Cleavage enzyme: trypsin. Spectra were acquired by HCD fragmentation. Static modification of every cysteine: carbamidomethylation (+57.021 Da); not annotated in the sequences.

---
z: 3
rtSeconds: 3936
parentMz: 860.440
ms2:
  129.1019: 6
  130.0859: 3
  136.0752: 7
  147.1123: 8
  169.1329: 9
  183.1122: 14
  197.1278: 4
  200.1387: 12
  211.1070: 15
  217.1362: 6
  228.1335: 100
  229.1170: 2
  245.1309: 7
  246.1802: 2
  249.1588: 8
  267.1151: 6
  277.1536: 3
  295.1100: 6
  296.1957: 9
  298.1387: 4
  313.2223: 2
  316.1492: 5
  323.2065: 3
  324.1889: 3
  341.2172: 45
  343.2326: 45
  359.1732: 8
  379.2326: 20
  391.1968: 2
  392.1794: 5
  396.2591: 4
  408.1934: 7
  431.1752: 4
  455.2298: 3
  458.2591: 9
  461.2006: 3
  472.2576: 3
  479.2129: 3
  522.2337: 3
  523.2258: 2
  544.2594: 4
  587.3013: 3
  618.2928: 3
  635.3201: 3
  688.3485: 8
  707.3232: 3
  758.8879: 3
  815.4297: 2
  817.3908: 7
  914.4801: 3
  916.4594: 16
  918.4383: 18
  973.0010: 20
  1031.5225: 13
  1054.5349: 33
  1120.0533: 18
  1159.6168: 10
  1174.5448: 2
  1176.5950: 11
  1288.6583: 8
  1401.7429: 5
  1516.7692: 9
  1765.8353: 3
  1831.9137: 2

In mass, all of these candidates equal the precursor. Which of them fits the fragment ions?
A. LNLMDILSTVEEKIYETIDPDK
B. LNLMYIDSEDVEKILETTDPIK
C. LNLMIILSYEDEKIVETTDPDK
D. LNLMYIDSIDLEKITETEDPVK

(D)
Matching b and y ions: 11 for A, 12 for B, 8 for C and 25 for D.

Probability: 99%
Peak assignments: {"228.1335": "b2+", "341.2172": "b3+", "343.2326": "y3+", "1054.5349": "y18++", "973.0010": "y17++", "1120.0533": "y19++", "918.4383": "y8+", "916.4594": "y16++", "211.1070": "b2-NH3+", "1031.5225": "y9+", "200.1387": "a2+", "1176.5950": "y20++", "1159.6168": "y10+", "169.1329": "internal-PV-CO", "458.2591": "y4+", "1516.7692": "y13+", "147.1123": "y1+", "1288.6583": "y11+", "688.3485": "y6+", "359.1732": "internal-NLM", "249.1588": "internal-YI-CO", "817.3908": "y7+", "136.0752": "Y immonium", "408.1934": "internal-LMY", "245.1309": "internal-LM", "295.1100": "internal-MY", "129.1019": "y1-H2O+", "267.1151": "internal-MY-CO", "217.1362": "internal-LM-CO", "316.1492": "internal-IDS", "1401.7429": "y12+", "392.1794": "internal-YID", "431.1752": "internal-DSID", "197.1278": "internal-PV", "298.1387": "internal-IDS-H2O", "472.2576": "b4+", "277.1536": "internal-YI", "758.8879": "y13++", "635.3201": "b5+", "455.2298": "b4-NH3+", "522.2337": "internal-NLMY", "130.0859": "y1-NH3+", "479.2129": "internal-YIDS", "618.2928": "b5-NH3+", "324.1889": "b3-NH3+", "323.2065": "b3-H2O+", "587.3013": "y5+", "1831.9137": "y16+", "313.2223": "a3+", "246.1802": "y2+", "229.1170": "internal-ID", "815.4297": "y14++"}